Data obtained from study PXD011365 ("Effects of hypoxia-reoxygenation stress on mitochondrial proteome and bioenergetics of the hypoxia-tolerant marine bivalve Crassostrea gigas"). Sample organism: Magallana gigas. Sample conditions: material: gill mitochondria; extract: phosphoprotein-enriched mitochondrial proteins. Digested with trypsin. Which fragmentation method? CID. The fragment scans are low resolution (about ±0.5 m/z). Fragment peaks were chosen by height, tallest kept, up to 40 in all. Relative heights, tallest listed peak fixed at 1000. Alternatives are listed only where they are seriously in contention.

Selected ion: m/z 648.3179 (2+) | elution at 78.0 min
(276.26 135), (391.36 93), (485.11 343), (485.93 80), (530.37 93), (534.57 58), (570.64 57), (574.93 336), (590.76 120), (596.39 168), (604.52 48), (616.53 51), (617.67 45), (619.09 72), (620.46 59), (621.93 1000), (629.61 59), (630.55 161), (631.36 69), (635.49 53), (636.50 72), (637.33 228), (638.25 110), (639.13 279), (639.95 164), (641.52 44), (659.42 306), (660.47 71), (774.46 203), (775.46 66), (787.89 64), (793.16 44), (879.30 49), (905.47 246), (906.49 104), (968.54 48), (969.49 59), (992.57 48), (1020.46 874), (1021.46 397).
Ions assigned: 530.37 y4, 659.42 y5 +E, 774.46 y6 +D, 905.47 y7 +M, 1020.46 y8 +D, 574.93 y9^2 +K, 276.26 b2 +FK, 391.36 b3 +D, 637.33 b5 +MD, 879.30 b7 +EL, 992.57 b8 +I, 641.52 y5-18, 639.13 precursor-18^2, 638.25 b5 M+1, 660.47 y5 M+1, 775.46 y6 M+1, 906.49 y7 M+1, 1021.46 y8 M+1
Best hit: FKDMDELIER
Certainty: secure
Formula: C56H90N14O19S; Intensity explained: 56%; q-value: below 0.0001